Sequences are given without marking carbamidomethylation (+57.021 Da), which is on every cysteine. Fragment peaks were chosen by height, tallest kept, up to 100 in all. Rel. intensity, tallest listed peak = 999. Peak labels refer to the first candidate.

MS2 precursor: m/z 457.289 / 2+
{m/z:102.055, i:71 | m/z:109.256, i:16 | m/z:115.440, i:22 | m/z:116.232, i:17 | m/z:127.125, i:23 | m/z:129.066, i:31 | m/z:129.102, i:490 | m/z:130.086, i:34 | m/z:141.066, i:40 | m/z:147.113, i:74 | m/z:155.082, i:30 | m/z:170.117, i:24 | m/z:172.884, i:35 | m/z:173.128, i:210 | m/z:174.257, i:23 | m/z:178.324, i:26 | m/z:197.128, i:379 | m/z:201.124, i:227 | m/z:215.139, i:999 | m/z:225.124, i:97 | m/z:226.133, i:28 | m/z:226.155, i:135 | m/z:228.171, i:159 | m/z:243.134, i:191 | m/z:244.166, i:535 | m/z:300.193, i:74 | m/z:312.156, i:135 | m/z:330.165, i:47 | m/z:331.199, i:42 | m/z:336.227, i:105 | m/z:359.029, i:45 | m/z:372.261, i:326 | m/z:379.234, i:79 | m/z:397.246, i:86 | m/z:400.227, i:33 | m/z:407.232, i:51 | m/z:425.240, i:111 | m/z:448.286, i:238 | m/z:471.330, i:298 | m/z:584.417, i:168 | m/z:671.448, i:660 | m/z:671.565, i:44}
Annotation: {"147.113": "y1", "244.166": "y2", "372.261": "y3", "471.330": "y4", "584.417": "y5", "671.448": "y6", "336.227": "y6^2", "243.134": "b2", "330.165": "b3", "129.102": "y1-H2O", "130.086": "y1-NH3", "226.155": "y2-H2O", "225.124": "b2-H2O", "312.156": "b3-H2O", "425.240": "b4-H2O", "102.055": "a1", "215.139": "a2", "448.286": "p-H2O^2", "173.128": "LS-CO internal", "201.124": "LS internal", "228.171": "VK internal", "300.193": "SLV internal"}
Best candidate: ELSLVKPK
Estimated confidence: 99%
Mods: none; Intensity explained: 83%; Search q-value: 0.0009; Measured neutral mass: 912.563 Da; Order not shown by the fragments: E1-L2

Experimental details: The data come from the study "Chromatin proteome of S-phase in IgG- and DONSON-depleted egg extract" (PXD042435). Sample: Xenopus laevis. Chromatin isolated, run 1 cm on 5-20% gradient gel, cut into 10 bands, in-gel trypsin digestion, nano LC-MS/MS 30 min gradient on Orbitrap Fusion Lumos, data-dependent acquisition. Digestion was done with trypsin. Instrument: Orbitrap Fusion Lumos.